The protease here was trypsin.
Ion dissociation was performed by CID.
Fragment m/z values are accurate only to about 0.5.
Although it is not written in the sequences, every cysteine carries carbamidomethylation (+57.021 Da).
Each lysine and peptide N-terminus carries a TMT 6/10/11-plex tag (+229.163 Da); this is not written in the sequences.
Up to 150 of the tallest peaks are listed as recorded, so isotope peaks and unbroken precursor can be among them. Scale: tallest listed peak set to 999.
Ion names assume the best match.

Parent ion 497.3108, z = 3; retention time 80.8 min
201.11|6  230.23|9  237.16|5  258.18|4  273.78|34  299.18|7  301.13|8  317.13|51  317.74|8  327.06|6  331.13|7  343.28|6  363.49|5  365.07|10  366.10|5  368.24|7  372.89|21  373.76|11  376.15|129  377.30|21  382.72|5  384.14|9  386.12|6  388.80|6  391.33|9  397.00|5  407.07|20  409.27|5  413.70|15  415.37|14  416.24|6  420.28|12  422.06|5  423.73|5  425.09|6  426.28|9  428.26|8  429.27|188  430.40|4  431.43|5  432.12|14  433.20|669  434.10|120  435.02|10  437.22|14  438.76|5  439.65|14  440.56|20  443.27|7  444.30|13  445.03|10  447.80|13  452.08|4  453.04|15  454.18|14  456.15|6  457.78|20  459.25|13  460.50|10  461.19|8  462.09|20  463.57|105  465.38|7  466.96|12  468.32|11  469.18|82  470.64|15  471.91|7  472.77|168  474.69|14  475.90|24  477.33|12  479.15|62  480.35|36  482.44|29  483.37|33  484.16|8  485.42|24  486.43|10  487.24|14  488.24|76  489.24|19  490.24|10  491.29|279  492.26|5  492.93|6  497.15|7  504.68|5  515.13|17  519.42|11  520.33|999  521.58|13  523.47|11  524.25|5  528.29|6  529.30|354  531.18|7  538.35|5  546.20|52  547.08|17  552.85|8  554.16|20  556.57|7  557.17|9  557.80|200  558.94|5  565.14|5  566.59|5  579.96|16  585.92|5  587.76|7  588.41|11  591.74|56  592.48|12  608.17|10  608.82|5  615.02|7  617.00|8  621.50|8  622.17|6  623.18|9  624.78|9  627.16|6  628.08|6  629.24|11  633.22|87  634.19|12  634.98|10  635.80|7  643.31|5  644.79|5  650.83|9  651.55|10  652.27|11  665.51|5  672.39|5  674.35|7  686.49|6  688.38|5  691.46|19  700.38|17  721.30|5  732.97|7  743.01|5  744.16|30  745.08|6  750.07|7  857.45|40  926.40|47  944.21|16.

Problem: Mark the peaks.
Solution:
mz,ion
376.15,y1
433.20,y2
546.20,y3
273.78,y3 2+
633.22,y4
317.13,y4 2+
744.16,b5
372.89,b5 2+
857.45,b6
429.27,b6 2+
472.77,b7 2+
529.30,b8 2+
557.80,b9 2+
926.40,b7-H2O
463.57,b7-H2O 2+
520.33,b8-H2O 2+
491.29,precursor-H2O 3+
377.30,y1 iso1
434.10,y2 iso1
547.08,y3 iso1
634.19,y4 iso1
745.08,b5 iso1

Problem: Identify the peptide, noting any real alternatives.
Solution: MVGNLLSLGK (confident)

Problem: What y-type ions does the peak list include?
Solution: y1, y2, y3 and y4.

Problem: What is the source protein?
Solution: F-box only protein 21 (Fbxo21, Q8VDH1), residues 388 to 397.

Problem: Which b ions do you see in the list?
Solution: b5, b6, b7, b8 and b9.